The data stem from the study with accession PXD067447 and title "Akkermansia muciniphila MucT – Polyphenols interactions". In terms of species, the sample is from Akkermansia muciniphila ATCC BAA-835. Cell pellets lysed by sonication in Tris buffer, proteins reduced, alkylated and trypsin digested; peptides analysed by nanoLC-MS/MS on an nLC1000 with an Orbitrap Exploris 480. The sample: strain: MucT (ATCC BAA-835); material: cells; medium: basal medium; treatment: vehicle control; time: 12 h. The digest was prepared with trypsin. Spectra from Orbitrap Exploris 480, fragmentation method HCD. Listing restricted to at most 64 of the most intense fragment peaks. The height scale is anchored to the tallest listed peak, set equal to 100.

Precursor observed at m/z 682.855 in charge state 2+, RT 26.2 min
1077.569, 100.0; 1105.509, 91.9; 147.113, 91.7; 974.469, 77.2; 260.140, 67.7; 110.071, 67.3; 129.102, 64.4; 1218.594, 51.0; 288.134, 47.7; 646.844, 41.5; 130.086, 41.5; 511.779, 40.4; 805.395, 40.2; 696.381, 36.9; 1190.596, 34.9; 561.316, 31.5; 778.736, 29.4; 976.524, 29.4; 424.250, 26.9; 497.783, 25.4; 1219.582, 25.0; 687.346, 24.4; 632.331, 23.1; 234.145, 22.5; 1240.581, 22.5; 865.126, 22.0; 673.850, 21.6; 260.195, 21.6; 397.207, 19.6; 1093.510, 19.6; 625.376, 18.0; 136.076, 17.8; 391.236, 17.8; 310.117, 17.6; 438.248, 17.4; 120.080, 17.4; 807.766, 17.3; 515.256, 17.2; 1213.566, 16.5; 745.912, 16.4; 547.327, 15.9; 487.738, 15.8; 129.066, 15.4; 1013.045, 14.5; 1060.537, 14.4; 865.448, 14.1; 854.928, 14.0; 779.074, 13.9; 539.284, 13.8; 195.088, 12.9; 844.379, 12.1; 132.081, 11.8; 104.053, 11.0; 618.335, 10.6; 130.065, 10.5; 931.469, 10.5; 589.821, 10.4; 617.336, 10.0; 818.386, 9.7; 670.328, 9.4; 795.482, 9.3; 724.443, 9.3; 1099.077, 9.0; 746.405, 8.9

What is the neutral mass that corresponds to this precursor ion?
1363.695 Da, obtained as 2 × (m/z − 1.00728).

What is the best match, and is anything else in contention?
TWTSLRNDMIK
Match confidence: 99%

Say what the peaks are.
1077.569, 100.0 y9; 1105.509, 91.9 b9; 147.113, 91.7 y1; 974.469, 77.2 b8; 260.140, 67.7 a2; 110.071, 67.3 none; 129.102, 64.4 y1-H2O; 1218.594, 51.0 b10; 288.134, 47.7 b2; 646.844, 41.5 none; 130.086, 41.5 y1-NH3; 511.779, 40.4 none; 805.395, 40.2 none; 696.381, 36.9 none; 1190.596, 34.9 a10; 561.316, 31.5 none; 778.736, 29.4 none; 976.524, 29.4 y8; 424.250, 26.9 none; 497.783, 25.4 none; 1219.582, 25.0 none; 687.346, 24.4 none; 632.331, 23.1 y10²⁺; 234.145, 22.5 none; 1240.581, 22.5 none; 865.126, 22.0 none; 673.850, 21.6 p-H2O²⁺; 260.195, 21.6 y2; 397.207, 19.6 none; 1093.510, 19.6 none; 625.376, 18.0 none; 136.076, 17.8 none; 391.236, 17.8 y3; 310.117, 17.6 none; 438.248, 17.4 none; 120.080, 17.4 none; 807.766, 17.3 none; 515.256, 17.2 none; 1213.566, 16.5 none; 745.912, 16.4 none; 547.327, 15.9 none; 487.738, 15.8 b8²⁺; 129.066, 15.4 none; 1013.045, 14.5 none; 1060.537, 14.4 y9-NH3; 865.448, 14.1 none; 854.928, 14.0 none; 779.074, 13.9 none; 539.284, 13.8 y9²⁺; 195.088, 12.9 none; 844.379, 12.1 none; 132.081, 11.8 none; 104.053, 11.0 immonium M; 618.335, 10.6 none; 130.065, 10.5 none; 931.469, 10.5 none; 589.821, 10.4 none; 617.336, 10.0 none; 818.386, 9.7 none; 670.328, 9.4 none; 795.482, 9.3 none; 724.443, 9.3 none; 1099.077, 9.0 none; 746.405, 8.9 none

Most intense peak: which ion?
m/z 1077.569 is identified as y9, representing the last 9 residues (TSLRNDMIK), charge 1+.

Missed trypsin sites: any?
1 (after R6).

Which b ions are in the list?
b2, b8, b9 and b10.